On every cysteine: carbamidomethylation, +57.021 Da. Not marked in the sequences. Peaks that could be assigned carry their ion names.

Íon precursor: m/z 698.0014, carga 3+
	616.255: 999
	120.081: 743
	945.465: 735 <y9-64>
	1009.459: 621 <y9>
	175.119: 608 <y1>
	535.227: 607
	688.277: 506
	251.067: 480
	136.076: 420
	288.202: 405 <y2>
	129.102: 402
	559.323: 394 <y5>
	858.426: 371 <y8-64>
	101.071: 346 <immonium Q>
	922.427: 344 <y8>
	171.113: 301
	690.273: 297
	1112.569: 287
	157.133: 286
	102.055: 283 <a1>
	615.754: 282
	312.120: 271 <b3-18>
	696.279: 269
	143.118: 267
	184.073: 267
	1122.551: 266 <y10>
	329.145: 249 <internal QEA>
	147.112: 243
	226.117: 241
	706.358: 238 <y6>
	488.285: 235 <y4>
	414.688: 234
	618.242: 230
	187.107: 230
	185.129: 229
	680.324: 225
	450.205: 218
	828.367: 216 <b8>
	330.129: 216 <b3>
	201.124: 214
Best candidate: EEAVQEAAAALSSEM[Oxidation]AAELR (prob. 0.99)
Calculated monoisotopic mass: 2090.9790 Da
Precursor mass error: +1.6 ppm
Cleavages seen: 10 of 19
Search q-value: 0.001
Source protein: Transmembrane protein (D9Q98_008204, A0A9D4TGB2)
Position in protein: 76-95
Protein's organism: Chlorella vulgaris
Measured neutral mass: 2090.982 Da

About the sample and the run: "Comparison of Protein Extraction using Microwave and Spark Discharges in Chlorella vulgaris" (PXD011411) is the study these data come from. Origin (species): Chlorella vulgaris. Recorded for this sample: material: whole cells; treatment: spark discharge; extract: pellet; time: directly processed. Proteins were digested with trypsin. Recorded with HCD fragmentation (instrument: Q Exactive).